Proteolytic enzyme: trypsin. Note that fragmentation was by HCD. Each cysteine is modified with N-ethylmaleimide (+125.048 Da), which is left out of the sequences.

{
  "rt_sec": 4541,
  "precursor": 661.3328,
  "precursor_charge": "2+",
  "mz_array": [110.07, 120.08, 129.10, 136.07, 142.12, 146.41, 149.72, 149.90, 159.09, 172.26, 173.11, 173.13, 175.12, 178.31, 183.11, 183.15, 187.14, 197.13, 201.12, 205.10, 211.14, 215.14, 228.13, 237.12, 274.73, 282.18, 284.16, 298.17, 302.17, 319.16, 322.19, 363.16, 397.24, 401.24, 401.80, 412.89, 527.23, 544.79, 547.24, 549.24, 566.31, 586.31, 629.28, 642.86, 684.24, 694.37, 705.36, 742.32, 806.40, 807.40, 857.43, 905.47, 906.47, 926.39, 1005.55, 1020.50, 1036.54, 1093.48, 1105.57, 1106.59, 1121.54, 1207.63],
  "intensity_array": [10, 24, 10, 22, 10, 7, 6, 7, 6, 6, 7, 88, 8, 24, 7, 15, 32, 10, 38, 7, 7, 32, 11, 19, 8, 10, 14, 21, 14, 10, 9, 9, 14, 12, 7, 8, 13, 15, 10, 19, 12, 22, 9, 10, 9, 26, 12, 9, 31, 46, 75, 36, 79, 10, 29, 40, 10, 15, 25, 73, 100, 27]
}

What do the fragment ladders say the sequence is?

The neutral mass is 1320.651 Da for the 2+ precursor at m/z 661.3328.

y-ion ladder, read starting at the C-terminus, from H2O plus a proton (19.018):
y1 175.12: +156.10 = R
y2 322.19: +147.07 = F
y4 566.31: +244.12 = possibly F + P, or L/I + M (order not shown)
y5 694.37: +128.06 = Q
y6 857.43: +163.06 = Y
y7 1020.50: +163.07 = Y
y8 1121.54: +101.04 = T
The last y ion falls 200.12 short of MH+, which corresponds to possibly L/I + S, or T + V (order not shown)

b-ion series, N-terminus onward, starting at 1.007 (a proton):
b2 201.12: +200.11 = possibly L/I + S, or T + V (order not shown)
b3 302.17: +101.05 = T

The steps fix <gap 200.11>TYYQ<gap 244.12>FR, where a mass stands for residues that they leave open.

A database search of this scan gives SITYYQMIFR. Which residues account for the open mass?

200.11 Da is SI, whose residues add up to 200.116.
244.12 Da is MI, whose residues add up to 244.125.
Whole peptide: calculated 1320.654 Da, measured 1320.651.

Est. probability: 99%
Identified fragments:
175.12 y1+
322.19 y2+
566.31 y4+
694.37 y5+
857.43 y6+
1020.50 y7+
1121.54 y8+
201.12 b2+
302.17 b3+
183.11 b2-H2O+
284.16 b3-H2O+
173.13 a2+
120.08 imm F
136.07 imm Y